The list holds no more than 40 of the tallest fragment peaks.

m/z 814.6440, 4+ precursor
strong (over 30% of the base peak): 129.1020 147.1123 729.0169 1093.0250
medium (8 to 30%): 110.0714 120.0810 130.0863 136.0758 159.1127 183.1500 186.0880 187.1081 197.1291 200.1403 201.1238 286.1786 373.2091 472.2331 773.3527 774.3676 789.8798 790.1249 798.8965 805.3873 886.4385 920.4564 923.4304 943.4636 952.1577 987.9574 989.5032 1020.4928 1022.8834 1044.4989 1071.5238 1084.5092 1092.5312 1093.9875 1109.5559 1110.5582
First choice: VPM(+15.99)NTVDLGQPIEEW(+15.99)RDLQGGEKEEPEK, 30%
Peaks accounted for:
* 129.1020 = y1-H2O
* 130.0863 = y1-NH3
* 147.1123 = y1
* 186.0880 = int GQ
* 187.1081 = y3²⁺
* 197.1291 = b2
* 201.1238 = int TV
* 373.2091 = y3
* 729.0169 = y18³⁺
* 773.3527 = b7
* 789.8798 = y27⁴⁺
* 790.1249 = y27⁴⁺ iso1
* 886.4385 = b8
* 923.4304 = y15²⁺
* 943.4636 = b9
* 987.9574 = y16²⁺
* 1020.4928 = y26³⁺
* 1044.4989 = y17²⁺
* 1071.5238 = b10
* 1084.5092 = y18-NH3²⁺
* 1093.0250 = y18²⁺

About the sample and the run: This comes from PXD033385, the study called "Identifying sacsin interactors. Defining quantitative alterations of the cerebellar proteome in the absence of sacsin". Organisms in this study: Homo sapiens and Mus musculus. Recorded for this sample: strain: C57BL/6; material: cerebellum; genotype: wild type; extract: whole tissue lysate (8 M urea); method: Orbitrap Exploris 480. The proteins underwent trypsin digestion. Precursors were fragmented using HCD.